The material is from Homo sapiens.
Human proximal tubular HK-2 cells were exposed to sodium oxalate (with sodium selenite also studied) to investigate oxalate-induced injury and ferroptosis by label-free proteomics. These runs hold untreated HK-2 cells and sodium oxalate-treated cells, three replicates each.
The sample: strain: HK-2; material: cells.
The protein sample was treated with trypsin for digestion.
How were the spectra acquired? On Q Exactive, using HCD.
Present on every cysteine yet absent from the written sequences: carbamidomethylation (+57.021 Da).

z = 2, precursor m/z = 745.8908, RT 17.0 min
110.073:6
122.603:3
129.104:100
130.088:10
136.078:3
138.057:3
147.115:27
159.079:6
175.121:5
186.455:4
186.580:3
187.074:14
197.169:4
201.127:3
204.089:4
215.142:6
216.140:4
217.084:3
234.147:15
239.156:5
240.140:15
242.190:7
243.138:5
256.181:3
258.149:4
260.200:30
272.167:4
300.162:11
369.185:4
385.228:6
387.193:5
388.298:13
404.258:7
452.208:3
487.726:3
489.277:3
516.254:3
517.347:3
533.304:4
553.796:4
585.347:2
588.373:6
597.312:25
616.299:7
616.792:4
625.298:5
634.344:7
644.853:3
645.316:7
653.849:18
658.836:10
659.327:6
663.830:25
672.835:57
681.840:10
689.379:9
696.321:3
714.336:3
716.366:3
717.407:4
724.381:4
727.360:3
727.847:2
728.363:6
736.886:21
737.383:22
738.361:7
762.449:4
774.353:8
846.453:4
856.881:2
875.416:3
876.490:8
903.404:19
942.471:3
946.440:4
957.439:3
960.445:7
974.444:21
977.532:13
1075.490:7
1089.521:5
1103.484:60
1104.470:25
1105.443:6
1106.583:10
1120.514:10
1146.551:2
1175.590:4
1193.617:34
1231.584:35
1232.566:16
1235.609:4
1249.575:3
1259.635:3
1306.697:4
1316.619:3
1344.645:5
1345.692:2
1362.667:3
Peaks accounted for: y1-H2O at 129.104 | b9 at 1103.484 | b11++ at 672.835 | b10 at 1231.584 | y2 at 260.200 | y1 at 147.115 | b11-H2O++ at 663.830 | precursor-NH3++ at 737.383 | b8 at 974.444 | precursor-H2O++ at 736.886 | b7 at 903.404 | y3 at 388.298 | y1-NH3 at 130.088 | b6 at 774.353 | b10++ at 616.299 | b5 at 645.316 | a9 at 1075.490 | y2-H2O at 242.190 | b3 at 385.228 | y5 at 588.373 | b2-NH3 at 239.156 | b11 at 1344.645 | y9-NH3 at 1089.521 | a8 at 946.440 | y7 at 846.453 | y10 at 1235.609 | y6 at 717.407 | b2 at 256.181 | b8++ at 487.726 | b7++ at 452.208 | y4 at 517.347 | b4 at 516.254
Peptide: VREMEEEAEKLK
ID confidence: confident, 99%
Modifications: none
Molecular formula: C62H107N17O23S
Monoisotopic mass: 1489.7446 Da
Precursor mass error: +15.0 ppm
Explained intensity: 54%
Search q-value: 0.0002
Measured neutral mass: 1489.767 Da